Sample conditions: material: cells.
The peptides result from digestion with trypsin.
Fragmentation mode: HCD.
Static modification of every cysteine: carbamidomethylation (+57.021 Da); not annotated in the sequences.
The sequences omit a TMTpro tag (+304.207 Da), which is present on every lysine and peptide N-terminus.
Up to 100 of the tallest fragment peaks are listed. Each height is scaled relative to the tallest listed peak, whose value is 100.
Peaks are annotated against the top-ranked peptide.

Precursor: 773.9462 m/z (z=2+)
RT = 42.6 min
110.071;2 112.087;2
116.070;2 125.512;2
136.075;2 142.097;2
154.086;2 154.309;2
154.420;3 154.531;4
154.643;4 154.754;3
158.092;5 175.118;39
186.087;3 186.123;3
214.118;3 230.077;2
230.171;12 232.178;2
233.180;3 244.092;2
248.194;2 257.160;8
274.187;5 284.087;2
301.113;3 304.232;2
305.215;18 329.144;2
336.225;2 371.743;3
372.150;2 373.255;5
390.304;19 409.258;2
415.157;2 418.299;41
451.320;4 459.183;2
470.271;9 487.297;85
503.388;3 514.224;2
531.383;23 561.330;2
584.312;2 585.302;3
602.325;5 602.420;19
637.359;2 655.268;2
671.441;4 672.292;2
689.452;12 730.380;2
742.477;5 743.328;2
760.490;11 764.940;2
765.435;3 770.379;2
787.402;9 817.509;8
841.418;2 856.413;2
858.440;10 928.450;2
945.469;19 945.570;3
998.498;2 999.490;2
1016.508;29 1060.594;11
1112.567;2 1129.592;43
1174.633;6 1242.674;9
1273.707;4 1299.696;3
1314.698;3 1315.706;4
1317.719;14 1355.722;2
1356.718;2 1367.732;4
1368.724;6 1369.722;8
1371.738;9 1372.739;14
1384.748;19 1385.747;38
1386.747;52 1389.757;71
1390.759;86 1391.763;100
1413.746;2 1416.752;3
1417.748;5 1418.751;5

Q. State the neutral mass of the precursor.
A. First m/z − 1.00728, then × 2: 1545.878 Da.

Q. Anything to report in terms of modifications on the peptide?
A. None to report.

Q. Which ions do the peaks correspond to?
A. 175.12 (y1+ +R), 274.19 (y2+ +V), 373.26 (y3+ +V), 487.30 (y4+ +N), 602.33 (y5+ +D), 730.38 (y6+ +Q), 787.40 (y7+ +G), 858.44 (y8+ +A), 945.47 (y9+ +S), 1016.51 (y10+ +A), 1129.59 (y11+ +L), 418.30 (b1+ +L), 531.38 (b2+ +L), 602.42 (b3+ +A), 689.45 (b4+ +S), 760.49 (b5+ +A), 817.51 (b6+ +G), 945.57 (b7+ +Q), 1060.59 (b8+ +D), 1174.63 (b9+ +N), 1273.71 (b10+ +V), 158.09 (y1-NH3+), 257.16 (y2-NH3+), 470.27 (y4-NH3+), 584.31 (y5-H2O+), 585.30 (y5-NH3+), 770.38 (y7-NH3+), 841.42 (y8-NH3+), 928.45 (y9-NH3+), 998.50 (y10-H2O+), 999.49 (y10-NH3+), 1112.57 (y11-NH3+), 671.44 (b4-H2O+), 742.48 (b5-H2O+), 390.30 (a1+), 503.39 (a2+), 764.94 (parent-H2O++), 765.44 (parent-NH3++), 186.09 (internal GQ), 186.12 (internal NV-CO), 214.12 (internal NV), 230.08 (internal DN), 244.09 (internal QD), 301.11 (internal GQD), 329.14 (internal DNV), 372.15 (internal AGQD), 415.16 (internal GQDN), 112.09 (imm R-NH3), 305.22 (tag ion)

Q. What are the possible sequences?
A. LLASAGQDNVVR
Confidence: 99%

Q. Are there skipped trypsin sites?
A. The peptide contains none.

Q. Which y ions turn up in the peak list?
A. y1, y2, y3, y4, y5, y6, y7, y8, y9, y10 and y11.